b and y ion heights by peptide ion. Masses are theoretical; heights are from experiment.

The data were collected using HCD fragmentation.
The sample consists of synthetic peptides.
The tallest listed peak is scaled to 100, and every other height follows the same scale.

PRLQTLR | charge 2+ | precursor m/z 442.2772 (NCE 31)
```
175.119 ... 100 [y1]
248.156 ... 3 [b4 2+]
254.161 ... 33 [b2]
288.203 ... 8 [y2]
298.679 ... 12 [b5 2+]
355.221 ... 2 [b6 2+]
367.245 ... 5 [b3]
389.251 ... 11 [y3]
393.751 ... 19 [y6 2+]
495.304 ... 15 [b4]
517.309 ... 20 [y4]
596.352 ... 41 [b5]
630.393 ... 81 [y5]
709.436 ... 44 [b6]
```

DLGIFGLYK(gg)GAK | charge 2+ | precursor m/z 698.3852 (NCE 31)
```
147.113 ... 3 [y1]
218.150 ... 1 [y2]
229.118 ... 26 [b2]
275.171 ... 10 [y3]
286.140 ... 91 [b3]
399.224 ... 18 [b4]
499.277 ... 18 [y8 2+]
517.309 ... 13 [y4]
546.292 ... 3 [b5]
555.819 ... 3 [y9 2+]
584.330 ... 8 [y10 2+]
603.314 ... 3 [b6]
680.373 ... 21 [y5]
716.398 ... 2 [b7]
793.457 ... 10 [y6]
850.478 ... 60 [y7]
997.547 ... 100 [y8]
1110.631 ... 5 [y9]
1167.652 ... 15 [y10]
```

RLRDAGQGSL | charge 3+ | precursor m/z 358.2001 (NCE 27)
```
132.102 ... 46 [y1]
213.650 ... 1 [b3 2+]
219.134 ... 12 [y2]
271.164 ... 38 [b4 2+]
306.682 ... 4 [b5 2+]
335.193 ... 34 [b6 2+]
399.222 ... 48 [b7 2+]
427.733 ... 100 [b8 2+]
471.249 ... 83 [b9 2+]
541.320 ... 2 [b4]
669.379 ... 5 [b6]
854.459 ... 2 [b8]
```

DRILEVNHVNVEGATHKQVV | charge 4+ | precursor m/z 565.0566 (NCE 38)
```
118.086 ... 26 [y1]
217.155 ... 9 [y2]
272.135 ... 6 [b2]
305.687 ... 2 [y5 2+]
345.213 ... 2 [y3]
356.211 ... 6 [y6 2+]
385.219 ... 6 [b3]
420.732 ... 2 [b7 2+]
473.308 ... 8 [y4]
489.262 ... 81 [b8 2+]
498.303 ... 12 [b4]
538.796 ... 35 [b9 2+]
587.308 ... 24 [y16 3+]
595.817 ... 100 [b10 2+]
610.367 ... 7 [y5]
627.346 ... 36 [b5]
638.338 ... 14 [b17 3+]
645.352 ... 28 [b11 2+]
681.024 ... 9 [b18 3+]
709.873 ... 9 [b12 2+]
711.415 ... 4 [y6]
726.414 ... 19 [b6]
738.384 ... 16 [b13 2+]
773.902 ... 5 [b14 2+]
782.452 ... 2 [y7]
815.937 ... 4 [y15 2+]
824.426 ... 5 [b15 2+]
839.473 ... 5 [y8]
840.457 ... 96 [b7]
968.516 ... 3 [y9]
977.516 ... 13 [b8]
1076.585 ... 4 [b9]
```

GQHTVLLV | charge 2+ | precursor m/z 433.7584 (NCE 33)
```
118.086 ... 98 [y1]
231.170 ... 43 [y2]
323.146 ... 28 [b3]
424.194 ... 53 [b4]
523.262 ... 71 [b5]
636.346 ... 100 [b6]
749.430 ... 12 [b7]
```

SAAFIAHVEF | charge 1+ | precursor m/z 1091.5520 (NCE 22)
```
377.182 ... 3 [b4]
490.266 ... 3 [b5]
531.256 ... 31 [y4]
561.303 ... 6 [b6]
602.293 ... 23 [y5]
698.362 ... 42 [b7]
715.377 ... 6 [y6]
797.430 ... 100 [b8]
862.446 ... 4 [y7]
926.473 ... 45 [b9]
933.483 ... 3 [y8]
```